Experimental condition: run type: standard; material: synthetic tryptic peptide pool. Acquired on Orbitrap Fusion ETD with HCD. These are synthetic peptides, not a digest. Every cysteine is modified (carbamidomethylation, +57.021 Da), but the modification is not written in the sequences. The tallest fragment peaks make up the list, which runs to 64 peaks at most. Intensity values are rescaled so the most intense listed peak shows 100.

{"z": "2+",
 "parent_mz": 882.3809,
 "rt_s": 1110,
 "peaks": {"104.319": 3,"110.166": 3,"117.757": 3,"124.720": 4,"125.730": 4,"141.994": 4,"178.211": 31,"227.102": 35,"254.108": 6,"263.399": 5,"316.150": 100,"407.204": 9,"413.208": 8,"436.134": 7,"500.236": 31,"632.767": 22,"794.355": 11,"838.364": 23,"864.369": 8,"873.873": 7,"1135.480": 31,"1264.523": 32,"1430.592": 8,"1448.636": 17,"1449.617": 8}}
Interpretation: YSRHYSPEDEPSPEA
Posterior probability: 90%
Calculated mass: 1762.7435 Da | Explained intensity: 68% | Bond coverage: 5 of 14 | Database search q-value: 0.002 | Neutral mass: 1762.747 Da | Order not fixed by the main ion series: Y1-R3, H4-S6, P7-D9, P11-S12, P13-A15
Interpreted peaks:
int(PE) 227.102
y3 316.150
b3 407.204
y5 500.236
b10²⁺ 632.767
b6 794.355
prec-NH3²⁺ 873.873
b9 1135.480
b10 1264.523
b12-H2O 1430.592